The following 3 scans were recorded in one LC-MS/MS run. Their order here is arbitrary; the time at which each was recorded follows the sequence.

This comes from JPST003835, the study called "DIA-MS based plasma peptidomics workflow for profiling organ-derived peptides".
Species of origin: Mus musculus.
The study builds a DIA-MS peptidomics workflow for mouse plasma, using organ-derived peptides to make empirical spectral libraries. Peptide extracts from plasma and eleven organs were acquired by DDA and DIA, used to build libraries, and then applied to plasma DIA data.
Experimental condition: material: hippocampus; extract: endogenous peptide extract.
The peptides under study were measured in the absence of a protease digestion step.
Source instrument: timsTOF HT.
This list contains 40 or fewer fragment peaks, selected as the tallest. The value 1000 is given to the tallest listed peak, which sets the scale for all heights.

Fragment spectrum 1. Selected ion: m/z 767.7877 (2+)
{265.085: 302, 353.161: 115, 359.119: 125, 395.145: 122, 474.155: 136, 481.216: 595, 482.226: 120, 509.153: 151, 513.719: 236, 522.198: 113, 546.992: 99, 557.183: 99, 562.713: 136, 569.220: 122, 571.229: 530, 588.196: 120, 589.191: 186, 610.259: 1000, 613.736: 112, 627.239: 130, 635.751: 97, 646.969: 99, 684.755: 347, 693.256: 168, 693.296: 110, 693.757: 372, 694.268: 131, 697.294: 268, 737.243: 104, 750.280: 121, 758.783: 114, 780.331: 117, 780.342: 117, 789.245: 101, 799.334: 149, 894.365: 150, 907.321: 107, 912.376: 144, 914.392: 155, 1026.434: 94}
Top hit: SHQQESTNNDEDM
Conf.: 99%
Peak annotations: 265.09 = y2, 353.16 = b3, 359.12 = internal NDE, 481.22 = b4, 509.15 = y4, 513.72 = b9++, 562.71 = b10-NH3++, 571.23 = b10++, 610.26 = b5, 627.24 = b11-NH3++, 635.75 = b11++, 684.76 = b12-NH3++, 693.26 = b12++, 697.29 = b6, 737.24 = y6, 758.78 = prec-H2O++, 780.33 = b7-H2O, 894.37 = b8-H2O, 907.32 = y8-H2O, 912.38 = b8, 1026.43 = b9
RT (min): 5.8

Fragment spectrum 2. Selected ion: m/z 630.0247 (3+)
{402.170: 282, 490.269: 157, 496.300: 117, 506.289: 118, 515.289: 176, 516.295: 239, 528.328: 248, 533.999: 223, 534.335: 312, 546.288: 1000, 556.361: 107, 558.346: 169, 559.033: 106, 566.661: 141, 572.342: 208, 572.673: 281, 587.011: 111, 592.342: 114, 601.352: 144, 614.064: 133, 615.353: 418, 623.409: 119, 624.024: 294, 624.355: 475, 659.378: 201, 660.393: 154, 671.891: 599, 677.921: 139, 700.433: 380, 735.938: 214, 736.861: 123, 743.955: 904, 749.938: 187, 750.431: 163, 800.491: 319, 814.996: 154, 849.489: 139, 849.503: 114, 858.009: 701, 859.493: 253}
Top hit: [+42.0106]-MDLSGVKKKSLLGVKEN
Conf.: 99%
Peak annotations: 402.17 = b3, 496.30 = y14+++, 506.29 = b9-H2O++, 515.29 = b9++, 534.00 = y15+++, 534.34 = y15+++ isotope, 546.29 = y5, 558.35 = y10++, 572.34 = y16+++, 572.67 = y16+++ isotope, 615.35 = b11++, 624.02 = prec-H2O+++, 624.36 = prec-NH3+++, 659.38 = y6, 671.89 = b12++, 700.43 = y13++, 743.96 = y14++, 749.94 = b14++, 800.49 = y15++, 849.49 = y16-NH3++, 858.01 = y16++, 859.49 = y8
RT (min): 24.5

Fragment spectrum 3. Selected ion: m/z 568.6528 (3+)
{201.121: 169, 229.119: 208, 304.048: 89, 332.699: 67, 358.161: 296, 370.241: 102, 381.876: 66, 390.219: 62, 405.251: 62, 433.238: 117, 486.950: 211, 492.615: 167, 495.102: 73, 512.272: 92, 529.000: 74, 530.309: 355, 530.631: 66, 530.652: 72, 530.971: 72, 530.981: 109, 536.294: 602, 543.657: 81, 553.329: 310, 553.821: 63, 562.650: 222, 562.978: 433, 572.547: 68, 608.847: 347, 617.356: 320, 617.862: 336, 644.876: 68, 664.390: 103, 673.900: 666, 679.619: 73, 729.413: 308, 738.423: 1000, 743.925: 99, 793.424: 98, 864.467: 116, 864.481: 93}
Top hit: DLELQKIAEKFSQR-[-0.9840]
Conf.: 99%
Peak annotations: 201.12 = a2, 229.12 = b2, 332.70 = y5++, 358.16 = b3, 492.62 = y12+++, 512.27 = b9-NH3++, 530.31 = y13+++, 536.29 = y4, 553.33 = y9++, 562.65 = prec-H2O+++, 562.98 = prec-NH3+++, 608.85 = y10-NH3++, 617.36 = y10++, 617.86 = y10++ isotope, 664.39 = y5, 673.90 = y11++, 729.41 = y12-H2O++, 738.42 = y12++, 793.42 = y6, 864.47 = y7
RT (min): 32.8